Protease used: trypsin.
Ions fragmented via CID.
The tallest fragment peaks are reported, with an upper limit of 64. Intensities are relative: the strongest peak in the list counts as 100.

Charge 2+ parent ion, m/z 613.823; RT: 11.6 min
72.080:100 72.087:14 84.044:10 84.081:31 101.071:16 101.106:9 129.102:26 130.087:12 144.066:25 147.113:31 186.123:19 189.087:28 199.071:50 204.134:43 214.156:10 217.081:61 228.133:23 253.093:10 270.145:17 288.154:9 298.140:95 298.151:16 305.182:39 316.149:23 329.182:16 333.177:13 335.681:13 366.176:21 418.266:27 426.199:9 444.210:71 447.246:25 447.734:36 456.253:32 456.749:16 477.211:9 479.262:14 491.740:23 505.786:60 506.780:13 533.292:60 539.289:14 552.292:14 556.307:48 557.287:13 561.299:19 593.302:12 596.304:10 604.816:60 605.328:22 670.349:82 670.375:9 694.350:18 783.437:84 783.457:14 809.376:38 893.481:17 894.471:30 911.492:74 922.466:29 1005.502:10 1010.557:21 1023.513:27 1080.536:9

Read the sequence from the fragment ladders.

The 2+ precursor at m/z 613.823 corresponds to a neutral mass of 1225.631 Da.

y ions read from the C-terminal end; the starting point is water plus a proton (19.018):
y1 147.113: +128.095 = K
y2 204.134: +57.021 = G
y3 305.182: +101.048 = T
y4 418.266: +113.084 = L/I
y5 533.292: +115.026 = D
y6 670.349: +137.057 = H
y7 783.437: +113.088 = L/I
y8 911.492: +128.055 = Q
y9 1010.557: +99.065 = V
Spacing between the final y ion and MH+: 216.08 = possibly D + T, or E + S

The b ions, taken from the N-terminus, build up from a proton (1.007):
b2 217.081: +216.074 = possibly D + T, or E + S
b3 316.149: +99.068 = V
b4 444.210: +128.061 = Q
b5 557.287: +113.077 = L/I
b6 694.350: +137.063 = H
b7 809.376: +115.026 = D
b8 922.466: +113.090 = L/I
b9 1023.513: +101.047 = T
b10 1080.536: +57.023 = G
Gap from the last b ion to MH+ - H2O: 128.09 = K

Putting the steps together: [216.074]VQLHDLTGK. This is not a full sequence. Mass does not tell L from I, so L stands for either.

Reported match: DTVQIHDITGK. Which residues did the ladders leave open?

216.074: DT, 216.075 by calculation
Calculated mass 1225.630 Da; observed 1225.631 Da.

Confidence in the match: confident
Peak identities:
- 72.08: Imm-V
- 84.04: Imm-Q-NH3
- 84.08: Imm-K-NH3
- 101.07: Imm-Q
- 101.11: Imm-K
- 129.10: y1-H2O
- 130.09: y1-NH3
- 147.11: y1
- 186.12: y2-H2O
- 189.09: a2
- 199.07: b2-H2O
- 204.13: y2
- 217.08: b2
- 228.13: int. VQ
- 253.09: int. HD
- 288.15: a3
- 298.14: b3-H2O
- 305.18: y3
- 316.15: b3
- 329.18: int. TVQ
- 335.68: y6(2+)
- 366.18: int. IHD
- 418.27: y4
- 426.20: b4-H2O
- 444.21: b4
- 447.25: y8-H2O(2+)
- 447.73: y8-NH3(2+)
- 456.25: y8(2+)
- 479.26: int. IHDI
- 505.79: y9(2+)
- 533.29: y5
- 539.29: b5-H2O
- 556.31: y10(2+)
- 557.29: b5
- 604.82: parent-H2O(2+)
- 670.35: y6
- 694.35: b6
- 783.44: y7
- 809.38: b7
- 893.48: y8-H2O
- 894.47: y8-NH3
- 911.49: y8
- 922.47: b8
- 1005.50: b9-H2O
- 1010.56: y9
- 1023.51: b9
- 1080.54: b10